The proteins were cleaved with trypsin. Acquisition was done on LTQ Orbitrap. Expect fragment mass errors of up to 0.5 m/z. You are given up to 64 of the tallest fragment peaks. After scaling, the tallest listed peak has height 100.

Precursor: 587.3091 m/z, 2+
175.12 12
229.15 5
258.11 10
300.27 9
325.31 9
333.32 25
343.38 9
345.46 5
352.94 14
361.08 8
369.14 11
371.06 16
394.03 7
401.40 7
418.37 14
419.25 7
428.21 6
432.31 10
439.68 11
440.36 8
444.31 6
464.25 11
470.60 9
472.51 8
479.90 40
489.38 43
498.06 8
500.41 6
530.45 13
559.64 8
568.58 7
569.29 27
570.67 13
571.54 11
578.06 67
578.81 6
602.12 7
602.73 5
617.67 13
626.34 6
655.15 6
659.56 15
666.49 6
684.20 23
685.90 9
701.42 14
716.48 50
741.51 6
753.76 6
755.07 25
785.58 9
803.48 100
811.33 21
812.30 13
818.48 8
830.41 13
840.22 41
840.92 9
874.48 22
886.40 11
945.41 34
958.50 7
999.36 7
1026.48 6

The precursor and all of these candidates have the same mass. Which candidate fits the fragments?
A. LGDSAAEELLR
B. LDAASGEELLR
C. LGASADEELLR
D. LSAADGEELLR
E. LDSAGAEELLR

B: LDAASGEELLR. How many b and y ions does each candidate match? 7 for A, 13 for B, 6 for C, 8 for D and 10 for E.

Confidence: confident
Fragment assignments: 803.48: y7 | 578.06: precursor-H2O(2+) | 716.48: y6 | 945.41: y9 | 874.48: y8 | 371.06: b4 | 659.56: y5 | 530.45: y4 | 175.12: y1 | 886.40: b9 | 300.27: b3 | 440.36: b5-H2O | 999.36: b10 | 401.40: y3 | 626.34: b7-H2O | 229.15: b2